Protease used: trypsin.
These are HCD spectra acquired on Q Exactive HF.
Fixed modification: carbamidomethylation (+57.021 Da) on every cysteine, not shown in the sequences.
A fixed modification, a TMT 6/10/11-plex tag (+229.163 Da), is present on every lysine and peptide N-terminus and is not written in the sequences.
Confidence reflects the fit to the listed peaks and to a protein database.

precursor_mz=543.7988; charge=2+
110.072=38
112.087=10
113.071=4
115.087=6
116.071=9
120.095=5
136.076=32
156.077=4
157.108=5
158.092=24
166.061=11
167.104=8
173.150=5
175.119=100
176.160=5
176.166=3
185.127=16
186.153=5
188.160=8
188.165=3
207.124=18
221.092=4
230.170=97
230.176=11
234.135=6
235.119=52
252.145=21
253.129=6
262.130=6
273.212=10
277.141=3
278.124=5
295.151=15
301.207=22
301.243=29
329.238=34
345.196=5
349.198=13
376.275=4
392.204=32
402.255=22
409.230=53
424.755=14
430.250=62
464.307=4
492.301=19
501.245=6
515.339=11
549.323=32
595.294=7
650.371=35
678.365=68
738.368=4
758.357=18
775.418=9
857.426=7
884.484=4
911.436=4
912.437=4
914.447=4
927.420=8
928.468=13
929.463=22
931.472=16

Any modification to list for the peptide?
No modification to report.

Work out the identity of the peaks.
175.119 → y1 +R
409.230 → y3 +PH
595.294 → y5 +GE
758.357 → y6 +Y
329.238 → b1 +V
492.301 → b2 +Y
549.323 → b3 +G
678.365 → b4 +E
775.418 → b5 +P
157.108 → y1-H2O
158.092 → y1-NH3
295.151 → y2-NH3
392.204 → y3-NH3
301.243 → a1
464.307 → a2
650.371 → a4
207.124 → int. PH-CO
221.092 → int. YG
235.119 → int. PH
110.072 → Imm-H
112.087 → Imm-R-NH3
136.076 → Imm-Y
230.170 → cleaved tag

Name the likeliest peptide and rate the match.
VYGEPHR
Certainty: high, 99%

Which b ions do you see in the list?
b1, b2, b3, b4 and b5.

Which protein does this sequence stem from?
Protein transport protein Sec24A (SEC24A, O95486), residues 473 to 479.

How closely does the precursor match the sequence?
Calculated m/z 543.7983 implies an error of +0.9 ppm.

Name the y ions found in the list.
y1, y3, y5 and y6.